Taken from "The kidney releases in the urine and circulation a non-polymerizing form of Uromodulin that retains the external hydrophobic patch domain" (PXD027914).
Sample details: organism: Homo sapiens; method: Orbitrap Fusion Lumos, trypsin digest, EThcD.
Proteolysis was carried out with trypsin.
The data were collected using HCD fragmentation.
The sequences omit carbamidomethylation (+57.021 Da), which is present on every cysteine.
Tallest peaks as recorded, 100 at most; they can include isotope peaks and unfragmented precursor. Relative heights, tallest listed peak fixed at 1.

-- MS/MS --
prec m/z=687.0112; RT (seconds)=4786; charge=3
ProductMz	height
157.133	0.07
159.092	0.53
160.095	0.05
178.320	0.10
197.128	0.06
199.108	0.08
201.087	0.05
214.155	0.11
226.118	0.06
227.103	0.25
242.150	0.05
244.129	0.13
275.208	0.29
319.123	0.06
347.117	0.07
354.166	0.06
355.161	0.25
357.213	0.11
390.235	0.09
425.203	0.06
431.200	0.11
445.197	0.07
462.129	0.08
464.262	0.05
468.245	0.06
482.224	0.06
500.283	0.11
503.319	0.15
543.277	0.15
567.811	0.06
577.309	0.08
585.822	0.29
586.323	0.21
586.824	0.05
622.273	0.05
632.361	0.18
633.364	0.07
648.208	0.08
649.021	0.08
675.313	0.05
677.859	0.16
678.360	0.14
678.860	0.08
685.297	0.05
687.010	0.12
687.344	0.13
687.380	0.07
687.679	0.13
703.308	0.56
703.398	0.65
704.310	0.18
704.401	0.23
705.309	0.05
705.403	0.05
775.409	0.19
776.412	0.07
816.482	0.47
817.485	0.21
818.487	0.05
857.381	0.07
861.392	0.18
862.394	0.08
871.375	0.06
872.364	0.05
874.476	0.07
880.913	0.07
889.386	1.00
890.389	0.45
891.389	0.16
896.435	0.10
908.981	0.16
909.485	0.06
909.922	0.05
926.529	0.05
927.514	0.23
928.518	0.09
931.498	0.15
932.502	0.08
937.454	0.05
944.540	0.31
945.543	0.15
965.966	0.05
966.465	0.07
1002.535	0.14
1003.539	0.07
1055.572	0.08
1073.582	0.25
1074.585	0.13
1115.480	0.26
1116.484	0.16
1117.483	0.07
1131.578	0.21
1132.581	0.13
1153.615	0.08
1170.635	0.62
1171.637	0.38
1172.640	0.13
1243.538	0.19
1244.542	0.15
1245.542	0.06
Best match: KLDGECWPEQLAELDKK
Reliability: 0.99
Also possible: none
Mods: only the fixed ones
Chemical formula: C90H143N23O30S
Theoretical neutral mass: 2058.0092 Da
Precursor mass error: +1.3 ppm
Matched intensity: 80%
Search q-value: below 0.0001
Precursor neutral mass: 2058.012 Da
Ions assigned: 889.386: b7; 703.398: y6; 1170.635: y10; 703.308: b6; 159.092: Imm-W; 816.482: y7; 890.389: b7 isotope; 1171.637: y10 isotope; 944.540: y8; 275.208: y2; 585.822: y10++; 1115.480: b9; 355.161: internal PEQ; 227.103: internal PE; 1073.582: y9; 704.401: y6 isotope; 927.514: y8-NH3; 817.485: y7 isotope; 586.323: y10++ isotope; 1243.538: b10; 861.392: a7; 632.361: y5; 704.310: b6 isotope; 1116.484: b9 isotope; 891.389: b7 2nd isotope; 945.543: y8 isotope; 543.277: b5; 503.319: y4; 1244.542: b10 isotope; 687.679: precursor+++ 2nd isotope; 1172.640: y10 2nd isotope; 687.344: precursor+++ isotope; 244.129: internal DK; 1074.585: y9 isotope; 687.010: precursor+++; 214.155: internal QL-CO; 357.213: b3; 928.518: y8-NH3 isotope; 390.235: y3; 199.108: b4-NH3++; 862.394: a7 isotope; 577.309: y10-NH3++; 1055.572: y9-H2O; 1153.615: y10-NH3; 462.129: internal DGEC; 445.197: b7++; 1117.483: b9 2nd isotope; 347.117: internal CW; 633.364: y5 isotope; 966.465: y16++ isotope; 871.375: b7-H2O; 319.123: internal CW-CO; 1245.542: b10 2nd isotope; 468.245: internal PEQL; 705.309: b6 2nd isotope; 464.262: y8-NH3++; 872.364: b7-NH3; 705.403: y6 2nd isotope; 160.095: Imm-W isotope; 622.273: b10++; 242.150: internal QL; 201.087: internal AE; 818.487: y7 2nd isotope; 685.297: b6-H2O; 586.824: y10++ 2nd isotope; 965.966: y16++; 675.313: a6; 926.529: y8-H2O